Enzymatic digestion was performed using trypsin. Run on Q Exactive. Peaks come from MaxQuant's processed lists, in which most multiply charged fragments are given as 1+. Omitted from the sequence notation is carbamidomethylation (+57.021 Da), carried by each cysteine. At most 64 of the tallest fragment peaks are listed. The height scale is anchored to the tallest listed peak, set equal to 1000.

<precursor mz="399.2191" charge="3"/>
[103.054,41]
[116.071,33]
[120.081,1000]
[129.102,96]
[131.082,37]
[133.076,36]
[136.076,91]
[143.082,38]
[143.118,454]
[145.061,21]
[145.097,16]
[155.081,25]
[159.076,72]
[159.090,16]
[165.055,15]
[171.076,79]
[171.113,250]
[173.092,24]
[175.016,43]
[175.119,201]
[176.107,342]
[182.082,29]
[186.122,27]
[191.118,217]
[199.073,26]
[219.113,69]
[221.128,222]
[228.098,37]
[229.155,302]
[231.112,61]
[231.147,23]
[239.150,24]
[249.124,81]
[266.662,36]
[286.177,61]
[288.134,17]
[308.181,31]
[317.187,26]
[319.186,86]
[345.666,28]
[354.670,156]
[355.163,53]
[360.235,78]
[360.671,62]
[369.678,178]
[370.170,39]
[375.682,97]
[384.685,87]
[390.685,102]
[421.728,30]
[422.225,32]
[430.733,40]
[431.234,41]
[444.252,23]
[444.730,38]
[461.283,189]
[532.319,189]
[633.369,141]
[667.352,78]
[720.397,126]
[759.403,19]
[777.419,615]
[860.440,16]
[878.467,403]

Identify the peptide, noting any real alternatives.
  VAFTGSTATGKR, probability 0.99

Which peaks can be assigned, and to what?
175.119 = y1 +R, 360.235 = y3 +GK, 461.283 = y4 +T, 231.147 = y4^2+, 532.319 = y5 +A, 266.662 = y5^2+, 633.369 = y6 +T, 317.187 = y6^2+, 720.397 = y7 +S, 777.419 = y8 +G, 878.467 = y9 +T, 171.113 = b2 +VA, 444.252 = y4-NH3, 308.181 = y6-H2O^2+, 759.403 = y8-H2O, 430.733 = y9-H2O^2+, 143.118 = a2, 131.082 = int(TG-CO), 145.061 = int(GS), 145.097 = int(TA-CO), 155.081 = int(TA-H2O), 159.076 = int(TG), 173.092 = int(TA), 186.122 = int(GK), 191.118 = int(AF-CO), 219.113 = int(AF), 221.128 = int(FT-CO), 231.112 = int(FT-H2O), 249.124 = int(FT), 120.081 = immonium F, 431.234 = y9-H2O^2+ isotope